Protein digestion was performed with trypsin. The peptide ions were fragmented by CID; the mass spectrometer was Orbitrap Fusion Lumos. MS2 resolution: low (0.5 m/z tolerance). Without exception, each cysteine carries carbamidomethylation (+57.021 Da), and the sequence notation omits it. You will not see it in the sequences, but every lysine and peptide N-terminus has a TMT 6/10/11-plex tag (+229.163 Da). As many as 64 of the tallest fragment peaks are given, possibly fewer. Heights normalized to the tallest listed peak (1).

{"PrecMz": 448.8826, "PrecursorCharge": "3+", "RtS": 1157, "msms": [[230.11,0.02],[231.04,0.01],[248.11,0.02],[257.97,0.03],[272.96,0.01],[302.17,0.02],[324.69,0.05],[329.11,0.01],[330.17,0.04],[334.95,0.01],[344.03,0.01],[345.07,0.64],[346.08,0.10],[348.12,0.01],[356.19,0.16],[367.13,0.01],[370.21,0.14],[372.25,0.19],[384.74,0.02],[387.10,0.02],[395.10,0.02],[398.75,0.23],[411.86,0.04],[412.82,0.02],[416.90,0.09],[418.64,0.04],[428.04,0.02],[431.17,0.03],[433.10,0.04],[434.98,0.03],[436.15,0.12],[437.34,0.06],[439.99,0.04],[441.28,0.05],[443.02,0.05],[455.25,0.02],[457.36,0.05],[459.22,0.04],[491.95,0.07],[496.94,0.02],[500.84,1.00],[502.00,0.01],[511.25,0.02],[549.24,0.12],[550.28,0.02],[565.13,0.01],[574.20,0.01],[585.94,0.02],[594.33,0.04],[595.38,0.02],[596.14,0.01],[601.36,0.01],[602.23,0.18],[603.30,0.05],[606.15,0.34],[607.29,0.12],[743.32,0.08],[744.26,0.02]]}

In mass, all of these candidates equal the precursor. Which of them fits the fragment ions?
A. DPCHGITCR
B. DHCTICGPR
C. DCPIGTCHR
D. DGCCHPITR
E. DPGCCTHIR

DPCHGITCR, choice A.

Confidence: very high, 99%
Interpreted peaks: y8++ (500.84) | b1 (345.07) | y5 (606.15) | b5++ (398.75) | y6++ (372.25) | b3 (602.23) | b4++ (370.21) | y4 (549.24) | y3 (436.15) | y5 M+1 (607.29) | y6 (743.32) | b3 M+1 (603.30) | y6 M+1 (744.26) | y4 M+1 (550.28)